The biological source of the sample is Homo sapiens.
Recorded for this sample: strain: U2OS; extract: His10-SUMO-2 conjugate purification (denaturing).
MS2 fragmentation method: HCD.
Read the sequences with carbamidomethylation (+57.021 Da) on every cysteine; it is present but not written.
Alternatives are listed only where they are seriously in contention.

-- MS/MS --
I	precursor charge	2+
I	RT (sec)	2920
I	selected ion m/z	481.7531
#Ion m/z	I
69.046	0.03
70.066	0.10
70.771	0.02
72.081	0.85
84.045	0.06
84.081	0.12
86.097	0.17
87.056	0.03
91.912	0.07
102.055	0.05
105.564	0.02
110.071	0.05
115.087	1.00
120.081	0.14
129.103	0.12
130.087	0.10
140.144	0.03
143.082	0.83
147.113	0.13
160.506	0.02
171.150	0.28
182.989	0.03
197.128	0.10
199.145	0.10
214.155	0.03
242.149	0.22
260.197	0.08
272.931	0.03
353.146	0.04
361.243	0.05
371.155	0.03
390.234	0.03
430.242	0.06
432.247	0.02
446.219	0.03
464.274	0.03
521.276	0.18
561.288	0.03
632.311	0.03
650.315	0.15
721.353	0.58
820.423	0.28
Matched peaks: 72.081 (imm(V)); 84.045 (imm(E-H2O)); 84.081 (imm(K-NH3)); 86.097 (imm(L/I)); 102.055 (imm(E)); 115.087 (a1); 129.103 (y1-H2O); 130.087 (y1-NH3); 143.082 (b1); 147.113 (y1); 214.155 (a2); 242.149 (b2); 260.197 (y2); 361.243 (y3); 521.276 (y4); 632.311 (y5-H2O); 650.315 (y5); 721.353 (y6); 820.423 (y7)
Peptide: (carb)-VVAECTLK, probability 99%
Formula: C40H71N11O14S
Precursor mass error: +1.4 ppm
Measured neutral mass: 961.492 Da